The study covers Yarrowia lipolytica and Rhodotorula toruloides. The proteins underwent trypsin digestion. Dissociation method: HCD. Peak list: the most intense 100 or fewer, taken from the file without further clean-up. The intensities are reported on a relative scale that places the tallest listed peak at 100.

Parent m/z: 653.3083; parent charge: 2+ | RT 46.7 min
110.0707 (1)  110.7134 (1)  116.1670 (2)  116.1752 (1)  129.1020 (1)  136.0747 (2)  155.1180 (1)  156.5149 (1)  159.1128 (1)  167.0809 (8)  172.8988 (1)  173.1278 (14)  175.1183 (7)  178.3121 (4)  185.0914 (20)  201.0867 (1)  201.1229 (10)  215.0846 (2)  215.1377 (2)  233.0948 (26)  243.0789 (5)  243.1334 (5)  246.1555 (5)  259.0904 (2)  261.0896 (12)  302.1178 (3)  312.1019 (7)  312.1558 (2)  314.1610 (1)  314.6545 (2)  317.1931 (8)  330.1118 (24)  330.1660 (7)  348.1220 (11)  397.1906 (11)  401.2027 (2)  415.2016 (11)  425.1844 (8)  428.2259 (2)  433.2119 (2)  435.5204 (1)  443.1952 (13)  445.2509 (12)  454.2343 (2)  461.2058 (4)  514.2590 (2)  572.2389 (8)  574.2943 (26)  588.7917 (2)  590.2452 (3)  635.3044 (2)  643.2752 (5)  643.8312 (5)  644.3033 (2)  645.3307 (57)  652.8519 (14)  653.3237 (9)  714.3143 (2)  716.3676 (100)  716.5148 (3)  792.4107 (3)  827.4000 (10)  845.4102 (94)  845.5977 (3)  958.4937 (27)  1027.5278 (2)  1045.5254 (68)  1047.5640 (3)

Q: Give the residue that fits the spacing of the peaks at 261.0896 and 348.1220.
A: Gap: 87.0324 | Match: serine (S) | Residue mass: 87.0320

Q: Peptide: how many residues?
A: Residue count: 12.

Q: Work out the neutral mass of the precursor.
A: First m/z − 1.00728, then × 2: 1304.602 Da.

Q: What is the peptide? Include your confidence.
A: EMSLEAAEQAAR
Match confidence: almost certain, 99%

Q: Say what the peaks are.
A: int. SL-28 = 173.1278, y1 = 175.1183, int. EA = 201.0867, int. SL = 201.1229, int. LE-28 = 215.1377, a2 = 233.0948, b2-18 = 243.0789, int. LE = 243.1334, y2 = 246.1555, b2 = 261.0896, int. SLE-18 = 312.1558, y6-18^2 = 314.1610, y6-17^2 = 314.6545, y3 = 317.1931, b3-18 = 330.1118, int. SLE = 330.1660, b3 = 348.1220, int. SLEA = 401.2027, y4-17 = 428.2259, a4 = 433.2119, b4-18 = 443.1952, y4 = 445.2509, b4 = 461.2058, y10-18^2 = 514.2590, b5-18 = 572.2389, y5 = 574.2943, y11^2 = 588.7917, b5 = 590.2452, b6-18 = 643.2752, prec-18^2 = 644.3033, y6 = 645.3307, b7-18 = 714.3143, y7 = 716.3676, y8-18 = 827.4000, y8 = 845.4102, y9 = 958.4937, y10 = 1045.5254

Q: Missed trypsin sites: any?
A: No, none.

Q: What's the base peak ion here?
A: Ion: y7. m/z: 716.3676. Corresponds to the last 7 residues (AAEQAAR), charge 1+.

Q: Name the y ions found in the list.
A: y1, y2, y3, y4, y5, y6, y7, y8, y9, y10 and y11.

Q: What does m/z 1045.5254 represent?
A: m/z 1045.5254 is labelled y10, which refers to the last 10 residues (SLEAAEQAAR), charge 1+.